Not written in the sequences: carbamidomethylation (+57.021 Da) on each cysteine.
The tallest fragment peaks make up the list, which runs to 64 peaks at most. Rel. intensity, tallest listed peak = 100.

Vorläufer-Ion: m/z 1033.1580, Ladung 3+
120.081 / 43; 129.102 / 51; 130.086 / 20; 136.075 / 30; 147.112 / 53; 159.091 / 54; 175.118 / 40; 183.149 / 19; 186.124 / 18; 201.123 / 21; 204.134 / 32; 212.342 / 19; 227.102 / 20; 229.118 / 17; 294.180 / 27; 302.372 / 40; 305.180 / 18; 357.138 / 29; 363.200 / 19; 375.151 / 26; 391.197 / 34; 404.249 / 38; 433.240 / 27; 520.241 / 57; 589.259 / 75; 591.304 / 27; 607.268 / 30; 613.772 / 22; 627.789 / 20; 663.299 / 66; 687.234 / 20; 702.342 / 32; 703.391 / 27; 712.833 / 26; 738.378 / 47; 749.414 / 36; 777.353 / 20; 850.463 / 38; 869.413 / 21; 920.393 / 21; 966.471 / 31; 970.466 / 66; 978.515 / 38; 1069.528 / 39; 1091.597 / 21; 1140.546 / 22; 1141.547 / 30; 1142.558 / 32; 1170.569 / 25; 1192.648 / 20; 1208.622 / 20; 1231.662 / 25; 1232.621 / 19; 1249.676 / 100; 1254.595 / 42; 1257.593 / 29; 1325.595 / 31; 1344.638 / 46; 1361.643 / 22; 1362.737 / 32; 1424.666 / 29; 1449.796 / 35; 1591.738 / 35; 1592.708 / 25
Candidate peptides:
1) VLQEHMDLCQAVESLSSTVTMFSASAQK, probability 99%
Chemical formula: C130H213N35O46S3 | Monoisotopic mass: 3096.4566 Da | Explained intensity: 32% | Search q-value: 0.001 | From protein: Nesprin-1 (Syne1, Q6ZWR6) | Residues: 1589-1616 | Organism: Mus musculus | Precursor neutral mass: 3096.452 Da
Annotation: y1 +K (147.112) | y4 +SAQ (433.240) | y6 +SA (591.304) | y8 +MF (869.413) | y9 +T (970.466) | y10 +V (1069.528) | y11 +T (1170.569) | y12 +S (1257.593) | y13 +S (1344.638) | b8 (966.471) | b10++ +CQ (627.789) | b11 +A (1325.595) | b11++ (663.299) | b12 +V (1424.666) | b12++ (712.833) | b13++ +E (777.353) | y1-H2O (129.102) | y1-NH3 (130.086) | imm F (120.081)

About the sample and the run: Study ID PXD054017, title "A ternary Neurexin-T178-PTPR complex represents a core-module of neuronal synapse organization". Organisms in this study: Mus musculus and Rattus norvegicus. Experimental condition: material: brain membrane fraction; treatment: none (input membranes); method: Q Exactive HF-X, HCD top25. Cleavage enzyme: trypsin. Fragmentation type: HCD.